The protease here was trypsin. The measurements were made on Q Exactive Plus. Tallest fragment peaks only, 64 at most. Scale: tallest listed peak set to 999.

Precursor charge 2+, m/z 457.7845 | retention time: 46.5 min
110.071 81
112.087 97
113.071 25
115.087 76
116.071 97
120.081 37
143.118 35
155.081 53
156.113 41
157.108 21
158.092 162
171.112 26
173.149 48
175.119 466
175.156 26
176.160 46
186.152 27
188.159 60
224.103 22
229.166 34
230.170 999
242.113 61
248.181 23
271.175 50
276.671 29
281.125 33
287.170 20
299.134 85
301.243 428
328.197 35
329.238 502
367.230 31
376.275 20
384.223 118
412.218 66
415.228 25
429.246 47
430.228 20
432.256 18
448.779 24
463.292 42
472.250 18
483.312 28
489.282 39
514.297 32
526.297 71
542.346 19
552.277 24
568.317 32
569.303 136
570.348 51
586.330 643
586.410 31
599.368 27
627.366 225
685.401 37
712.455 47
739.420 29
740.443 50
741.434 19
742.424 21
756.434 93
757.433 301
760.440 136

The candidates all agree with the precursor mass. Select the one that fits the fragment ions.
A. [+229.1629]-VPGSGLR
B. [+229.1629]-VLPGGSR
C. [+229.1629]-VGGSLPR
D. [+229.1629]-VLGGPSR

Best fit: A

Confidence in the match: 0.99
Peak annotations: 112.087 [R-NH3 immonium], 143.118 [internal GL-CO], 155.081 [internal PG], 157.108 [y1-H2O], 158.092 [y1-NH3], 171.112 [internal GL], 175.119 [y1], 224.103 [internal PGS-H2O], 230.170 [whole tag], 242.113 [internal PGS], 271.175 [y2-NH3], 299.134 [internal PGSG], 301.243 [a1], 328.197 [y3-NH3], 329.238 [b1], 412.218 [internal PGSGL], 415.228 [y4-NH3], 432.256 [y4], 448.779 [precursor-H2O++], 472.250 [y5-NH3], 483.312 [b3], 489.282 [y5], 542.346 [a4], 568.317 [y6-H2O], 569.303 [y6-NH3], 570.348 [b4], 586.330 [y6], 599.368 [a5], 627.366 [b5], 712.455 [a6], 740.443 [b6]